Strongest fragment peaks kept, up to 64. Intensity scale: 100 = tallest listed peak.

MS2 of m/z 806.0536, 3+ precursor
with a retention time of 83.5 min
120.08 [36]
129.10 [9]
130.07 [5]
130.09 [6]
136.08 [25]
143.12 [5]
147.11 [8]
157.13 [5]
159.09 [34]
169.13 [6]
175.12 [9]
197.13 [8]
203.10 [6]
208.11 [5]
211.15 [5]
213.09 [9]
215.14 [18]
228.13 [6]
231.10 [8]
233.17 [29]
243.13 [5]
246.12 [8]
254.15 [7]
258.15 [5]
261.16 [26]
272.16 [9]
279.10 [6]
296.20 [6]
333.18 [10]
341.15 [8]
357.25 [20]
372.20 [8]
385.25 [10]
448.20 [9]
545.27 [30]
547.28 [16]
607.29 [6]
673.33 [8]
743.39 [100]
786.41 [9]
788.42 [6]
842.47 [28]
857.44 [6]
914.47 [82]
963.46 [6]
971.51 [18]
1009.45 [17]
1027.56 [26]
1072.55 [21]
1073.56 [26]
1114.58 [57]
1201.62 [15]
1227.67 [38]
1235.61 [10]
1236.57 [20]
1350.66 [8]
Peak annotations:
147.11 → y1
333.18 → y3
448.20 → y4
547.28 → y5
743.39 → y7
372.20 → y7++
842.47 → y8
971.51 → y9
1072.55 → y10
1201.62 → y11
129.10 → y1-H2O
130.09 → y1-NH3
258.15 → y2-H2O
296.20 → int. VPV
159.09 → Imm-W
1073.56 → y10 iso1
Best candidate: GNWGTTADDIALETEVPVVDGEK, probability 0.90
Modifications: none; Calculated monoisotopic mass: 2415.1442 Da; Error: -2.1 ppm; Explained intensity: 34%; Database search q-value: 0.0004; Source protein: Hyaluronan/mRNA-binding protein domain-containing protein (LOC101260416, A0A494G9G6); Residues: 122-144; Measured neutral mass: 2415.139 Da
Probably co-isolated: LTGILSLGALQPGESR (2+), giving y1 175.12, b2 215.14, b3 272.16, b4 385.25, y5 545.27, y6 673.33, y7 786.41, y9 914.47, y10 1027.56, y11 1114.58, y12 1227.67

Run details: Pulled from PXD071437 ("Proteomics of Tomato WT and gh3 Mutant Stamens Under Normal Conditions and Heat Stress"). The sample analysed here came from Solanum lycopersicum. Conditions of this sample: strain: Micro-Tom; material: stamens from 10 mm floral buds. The enzyme used for digestion was trypsin. Instrument: Q Exactive.